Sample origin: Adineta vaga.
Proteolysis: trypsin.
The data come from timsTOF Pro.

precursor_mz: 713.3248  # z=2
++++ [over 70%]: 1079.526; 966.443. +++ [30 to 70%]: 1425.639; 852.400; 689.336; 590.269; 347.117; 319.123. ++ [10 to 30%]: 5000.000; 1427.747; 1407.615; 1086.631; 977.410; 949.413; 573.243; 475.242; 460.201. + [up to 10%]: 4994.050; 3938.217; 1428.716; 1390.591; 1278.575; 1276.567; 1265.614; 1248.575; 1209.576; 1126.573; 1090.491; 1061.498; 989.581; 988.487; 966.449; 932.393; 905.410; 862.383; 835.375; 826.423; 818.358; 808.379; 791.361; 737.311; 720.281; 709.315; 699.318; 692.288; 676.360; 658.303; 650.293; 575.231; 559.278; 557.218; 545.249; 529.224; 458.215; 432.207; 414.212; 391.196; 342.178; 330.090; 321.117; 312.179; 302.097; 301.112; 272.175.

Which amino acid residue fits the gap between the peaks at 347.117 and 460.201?
The observed gap, 113.084, agrees with the residue mass of leucine or isoleucine (L/I), 113.084.

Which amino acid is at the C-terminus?
R = arginine.

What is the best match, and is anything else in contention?
C(cam)WINYVDYHR
Reliability: 99%

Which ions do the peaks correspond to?
312.179 [y2] | 319.123 [a2] | 347.117 [b2] | 391.196 [INY internal] | 414.212 [WIN internal] | 432.207 [a3] | 458.215 [y3-17] | 460.201 [b3] | 475.242 [y3] | 557.218 [b4-17] | 573.243 [y4-17] | 590.269 [y4] | 689.336 [y5] | 709.315 [a5] | 720.281 [b5-17] | 737.311 [b5] | 818.358 [b6-18] | 835.375 [y6-17] | 852.400 [y6] | 949.413 [y7-17] | 966.443 [y7] | 1079.526 [y8] | 1248.575 [y9-17] | 1265.614 [y9] | 1425.639 [parent]

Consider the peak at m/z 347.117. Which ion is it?
That's b2 at m/z 347.117, in other words the first 2 residues (CW), charge 1+.